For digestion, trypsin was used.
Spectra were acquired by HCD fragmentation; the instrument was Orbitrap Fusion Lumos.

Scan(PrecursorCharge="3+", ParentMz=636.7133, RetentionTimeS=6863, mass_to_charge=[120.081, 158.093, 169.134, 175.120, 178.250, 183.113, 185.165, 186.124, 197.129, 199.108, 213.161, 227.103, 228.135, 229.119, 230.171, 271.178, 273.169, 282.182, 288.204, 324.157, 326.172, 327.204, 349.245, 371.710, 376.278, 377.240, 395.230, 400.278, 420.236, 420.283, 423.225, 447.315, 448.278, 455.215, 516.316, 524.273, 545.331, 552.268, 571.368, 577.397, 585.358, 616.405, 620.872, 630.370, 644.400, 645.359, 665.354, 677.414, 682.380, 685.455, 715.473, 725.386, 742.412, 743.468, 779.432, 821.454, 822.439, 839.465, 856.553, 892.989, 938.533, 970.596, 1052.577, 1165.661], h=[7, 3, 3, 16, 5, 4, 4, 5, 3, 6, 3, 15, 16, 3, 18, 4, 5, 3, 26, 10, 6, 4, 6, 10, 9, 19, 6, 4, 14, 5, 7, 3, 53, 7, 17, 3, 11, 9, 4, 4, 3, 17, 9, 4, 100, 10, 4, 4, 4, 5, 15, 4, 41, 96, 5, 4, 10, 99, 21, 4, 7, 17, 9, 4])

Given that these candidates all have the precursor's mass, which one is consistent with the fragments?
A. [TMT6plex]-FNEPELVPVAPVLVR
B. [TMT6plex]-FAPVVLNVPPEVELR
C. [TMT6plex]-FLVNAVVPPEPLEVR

Candidate B, [TMT6plex]-FAPVVLNVPPEVELR. In terms of matched b and y ions, the counts are 2 for A, 18 for B and 7 for C.

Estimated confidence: 99%
Fragment annotation: imm(F) = 120.081, y1-NH3 = 158.093, int(PV-CO) = 169.134, y1 = 175.120, int(VL-CO) = 185.165, int(PV) = 197.129, int(PE-CO) = 199.108, int(VL) = 213.161, int(PE) = 227.103, int(LN) = 228.135, int(EV) = 229.119, whole tag = 230.171, y2-NH3 = 271.178, y2 = 288.204, int(PPE) = 324.157, int(PEV) = 326.172, int(VLN) = 327.204, a1 = 349.245, y6²⁺ = 371.710, b1 = 377.240, y7²⁺ = 420.236, a2 = 420.283, int(VPPE) = 423.225, b2 = 448.278, int(PEVE) = 455.215, y4 = 516.316, b3 = 545.331, int(PPEVE) = 552.268, a4 = 616.405, b4 = 644.400, y5 = 645.359, int(PPEVEL) = 665.354, a5 = 715.473, y6-NH3 = 725.386, y6 = 742.412, b5 = 743.468, y7-H2O = 821.454, y7-NH3 = 822.439, y7 = 839.465, b6 = 856.553, y8 = 938.533, b7 = 970.596, y9 = 1052.577, y10 = 1165.661